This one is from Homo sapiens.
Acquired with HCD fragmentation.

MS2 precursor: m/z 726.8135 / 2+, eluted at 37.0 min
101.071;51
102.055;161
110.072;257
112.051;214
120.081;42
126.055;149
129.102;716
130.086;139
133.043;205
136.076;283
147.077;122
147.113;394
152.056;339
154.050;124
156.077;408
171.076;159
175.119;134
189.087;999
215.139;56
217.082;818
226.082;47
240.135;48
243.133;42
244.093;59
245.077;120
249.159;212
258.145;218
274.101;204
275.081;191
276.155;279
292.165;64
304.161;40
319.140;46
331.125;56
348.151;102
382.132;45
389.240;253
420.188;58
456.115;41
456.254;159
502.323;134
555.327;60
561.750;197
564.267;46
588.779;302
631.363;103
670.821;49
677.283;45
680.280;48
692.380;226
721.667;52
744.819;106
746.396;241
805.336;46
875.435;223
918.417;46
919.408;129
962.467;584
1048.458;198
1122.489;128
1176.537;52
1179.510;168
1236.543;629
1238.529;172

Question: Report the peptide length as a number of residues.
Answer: 13 amino acid residues.

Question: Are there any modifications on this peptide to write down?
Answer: Yes (carbamidomethylation on C5).

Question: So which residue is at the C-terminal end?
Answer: K, that is, lysine.

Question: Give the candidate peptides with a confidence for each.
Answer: SEGGC[+57.0215]SEDELLEK
Confidence in the match: secure

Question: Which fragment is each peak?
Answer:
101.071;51 [unknown]
102.055;161 [imm(E)]
110.072;257 [unknown]
112.051;214 [unknown]
120.081;42 [unknown]
126.055;149 [unknown]
129.102;716 [y1-H2O]
130.086;139 [y1-NH3]
133.043;205 [imm(C(cam))]
136.076;283 [unknown]
147.077;122 [unknown]
147.113;394 [y1]
152.056;339 [unknown]
154.050;124 [unknown]
156.077;408 [unknown]
171.076;159 [unknown]
175.119;134 [unknown]
189.087;999 [a2]
215.139;56 [EL-CO internal]
217.082;818 [b2]
226.082;47 [EGG-H2O internal]
240.135;48 [unknown]
243.133;42 [EL internal]
244.093;59 [EGG internal]
245.077;120 [ED internal]
249.159;212 [unknown]
258.145;218 [y2-H2O]
274.101;204 [b3]
275.081;191 [GGC[+57.0215] internal]
276.155;279 [y2]
292.165;64 [unknown]
304.161;40 [unknown]
319.140;46 [unknown]
331.125;56 [b4]
348.151;102 [unknown]
382.132;45 [unknown]
389.240;253 [y3]
420.188;58 [unknown]
456.115;41 [unknown]
456.254;159 [unknown]
502.323;134 [y4]
555.327;60 [unknown]
561.750;197 [y9++]
564.267;46 [unknown]
588.779;302 [unknown]
631.363;103 [y5]
670.821;49 [unknown]
677.283;45 [unknown]
680.280;48 [unknown]
692.380;226 [unknown]
721.667;52 [unknown]
744.819;106 [unknown]
746.396;241 [y6]
805.336;46 [unknown]
875.435;223 [y7]
918.417;46 [unknown]
919.408;129 [unknown]
962.467;584 [y8]
1048.458;198 [unknown]
1122.489;128 [y9]
1176.537;52 [unknown]
1179.510;168 [y10]
1236.543;629 [y11]
1238.529;172 [unknown]

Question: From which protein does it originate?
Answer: RAS guanyl-releasing protein 4 (RASGRP4, Q8TDF6), residues 52 to 64.

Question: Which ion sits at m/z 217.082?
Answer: That's b2 at m/z 217.082, in other words the first 2 residues (SE), charge 1+.

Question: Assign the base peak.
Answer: m/z 189.087: a2, the first 2 residues (SE), charge 1+, minus CO.

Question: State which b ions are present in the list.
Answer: b2, b3 and b4.